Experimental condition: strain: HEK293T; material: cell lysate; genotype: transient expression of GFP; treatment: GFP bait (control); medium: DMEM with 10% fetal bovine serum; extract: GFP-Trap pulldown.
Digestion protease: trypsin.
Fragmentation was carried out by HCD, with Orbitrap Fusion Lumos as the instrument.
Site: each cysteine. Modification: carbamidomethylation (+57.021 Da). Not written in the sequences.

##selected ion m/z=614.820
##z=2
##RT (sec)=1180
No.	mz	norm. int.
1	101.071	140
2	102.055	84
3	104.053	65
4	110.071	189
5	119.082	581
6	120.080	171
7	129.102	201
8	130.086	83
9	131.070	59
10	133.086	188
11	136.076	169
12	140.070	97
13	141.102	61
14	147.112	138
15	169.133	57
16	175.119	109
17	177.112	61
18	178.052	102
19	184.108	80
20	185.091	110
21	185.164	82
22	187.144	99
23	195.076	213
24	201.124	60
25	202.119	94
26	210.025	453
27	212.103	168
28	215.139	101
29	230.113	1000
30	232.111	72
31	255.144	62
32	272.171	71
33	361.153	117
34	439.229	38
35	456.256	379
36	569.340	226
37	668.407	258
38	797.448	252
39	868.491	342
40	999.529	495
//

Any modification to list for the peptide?
No, none.

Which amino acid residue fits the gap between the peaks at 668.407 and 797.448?
For a gap of 129.041, the match is glutamate (E), with residue mass 129.043.

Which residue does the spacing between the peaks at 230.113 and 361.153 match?
The gap equals 131.040 and corresponds to methionine (M), which has a residue mass of 131.040.

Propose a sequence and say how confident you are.
TQMAEVLPSPR
Match confidence: almost certain
Alternatives: none

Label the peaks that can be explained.
b2+: 230.11
y9+: 999.53
y4+: 456.26
y8+: 868.49
y6+: 668.41
y7+: 797.45
y5+: 569.34
b2-H2O+: 212.10
immonium Q: 101.07
b3+: 361.15
int PS: 185.09
y1+: 175.12
a2+: 202.12
immonium E: 102.06
y2+: 272.17
immonium M: 104.05
y2-NH3+: 255.14
y4-NH3+: 439.23